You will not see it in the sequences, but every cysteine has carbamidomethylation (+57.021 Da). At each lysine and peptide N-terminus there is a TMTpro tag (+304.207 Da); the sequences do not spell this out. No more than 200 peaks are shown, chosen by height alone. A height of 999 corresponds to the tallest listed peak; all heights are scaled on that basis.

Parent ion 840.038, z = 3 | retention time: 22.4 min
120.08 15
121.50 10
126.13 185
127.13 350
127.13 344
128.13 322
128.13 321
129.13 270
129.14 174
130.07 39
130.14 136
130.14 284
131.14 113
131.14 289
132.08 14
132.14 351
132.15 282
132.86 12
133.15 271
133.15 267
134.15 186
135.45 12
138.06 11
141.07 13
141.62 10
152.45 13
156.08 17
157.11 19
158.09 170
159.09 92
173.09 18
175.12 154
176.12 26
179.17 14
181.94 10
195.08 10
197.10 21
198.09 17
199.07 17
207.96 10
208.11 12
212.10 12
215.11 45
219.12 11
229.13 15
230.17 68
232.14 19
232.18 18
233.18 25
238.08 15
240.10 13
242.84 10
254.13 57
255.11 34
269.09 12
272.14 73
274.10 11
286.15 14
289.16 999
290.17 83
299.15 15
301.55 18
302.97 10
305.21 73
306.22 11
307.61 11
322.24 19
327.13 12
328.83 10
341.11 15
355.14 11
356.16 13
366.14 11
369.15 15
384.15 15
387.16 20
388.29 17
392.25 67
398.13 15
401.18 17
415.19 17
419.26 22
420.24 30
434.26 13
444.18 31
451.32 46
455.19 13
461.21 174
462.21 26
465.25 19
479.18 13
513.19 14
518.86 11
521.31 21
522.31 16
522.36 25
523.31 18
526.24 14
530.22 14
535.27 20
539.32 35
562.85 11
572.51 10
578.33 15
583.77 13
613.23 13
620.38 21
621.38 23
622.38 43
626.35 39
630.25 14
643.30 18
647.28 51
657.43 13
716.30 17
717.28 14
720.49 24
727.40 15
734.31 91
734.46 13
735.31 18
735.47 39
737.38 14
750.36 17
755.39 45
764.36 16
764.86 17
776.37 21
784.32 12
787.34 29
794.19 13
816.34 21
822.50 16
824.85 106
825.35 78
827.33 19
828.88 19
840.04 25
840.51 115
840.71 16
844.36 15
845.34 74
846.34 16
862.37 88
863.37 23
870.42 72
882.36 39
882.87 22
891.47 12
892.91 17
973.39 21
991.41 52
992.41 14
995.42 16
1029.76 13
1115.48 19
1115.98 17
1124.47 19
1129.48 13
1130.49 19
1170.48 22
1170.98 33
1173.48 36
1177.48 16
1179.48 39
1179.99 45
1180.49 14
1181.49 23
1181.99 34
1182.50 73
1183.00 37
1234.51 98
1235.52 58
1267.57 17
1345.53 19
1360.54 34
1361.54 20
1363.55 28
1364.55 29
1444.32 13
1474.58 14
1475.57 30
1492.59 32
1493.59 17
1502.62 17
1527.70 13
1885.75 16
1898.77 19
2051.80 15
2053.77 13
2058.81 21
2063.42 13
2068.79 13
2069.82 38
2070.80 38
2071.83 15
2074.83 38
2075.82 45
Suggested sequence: SFSEDREEGWEQSGEGDGGR
Confidence in the match: confident
Modifications: only the fixed ones
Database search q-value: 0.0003
From protein: non-specific serine/threonine protein kinase (Mast3, A0A8I6A5R8)
Neutral mass: 2517.092 Da
Order not shown by the fragments: G14-E15, G16-D17
Fragment assignments:
120.08,imm F
126.13,reporter ion
127.13,reporter ion
127.13,reporter ion
128.13,reporter ion
128.13,reporter ion
129.13,reporter ion
129.14,reporter ion
130.14,reporter ion
130.14,reporter ion
131.14,reporter ion
131.14,reporter ion
132.14,reporter ion
132.15,reporter ion
133.15,reporter ion
133.15,reporter ion
134.15,reporter ion
157.11,y1-H2O
158.09,y1-NH3
159.09,imm W
175.12,y1
176.12,y1 isotope
215.11,y2-NH3
232.14,y2
272.14,y3-NH3
274.10,internal SGE
286.15,internal RE
289.16,y3
290.17,y3 isotope
305.21,whole tag
306.22,whole tag isotope
387.16,y4-NH3
392.25,b1
401.18,internal EDR
415.19,internal REE
444.18,y5-NH3
461.21,y5
462.21,y5 isotope
479.18,internal FSED
521.31,b2-H2O
530.22,internal EDRE
539.32,b2
626.35,b3
630.25,y7-NH3
647.28,y7
716.30,y8-H2O
717.28,y8-NH3
727.40,a4
734.31,y8
735.31,y8 isotope
737.38,b4-H2O
755.39,b4
764.36,b10^2+
764.86,b10^2+ isotope
816.34,y15-NH3^2+
824.85,y15^2+
825.35,y15^2+ isotope
828.88,b11^2+
840.04,precursor^3+
844.36,y9-H2O
845.34,y9-NH3
846.34,y9-NH3 isotope
862.37,y9
863.37,y9 isotope
870.42,b5
882.36,y16^2+
882.87,y16^2+ isotope
892.91,b12^2+
973.39,y10-H2O
991.41,y10
992.41,y10 isotope
1115.48,b17^2+
1115.98,b17^2+ isotope
1177.48,y11
1234.51,y12
1235.52,y12 isotope
1267.57,b8-NH3
1345.53,y13-H2O
1363.55,y13
1364.55,y13 isotope
1474.58,y14-H2O
1475.57,y14-NH3
1492.59,y14
1493.59,y14 isotope
1527.70,b10

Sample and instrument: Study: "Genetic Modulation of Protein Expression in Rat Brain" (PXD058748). The sample was taken from Rattus norvegicus. Sample conditions: material: whole brain. Proteins were subjected to digestion with trypsin. Measured on Orbitrap Fusion (HCD).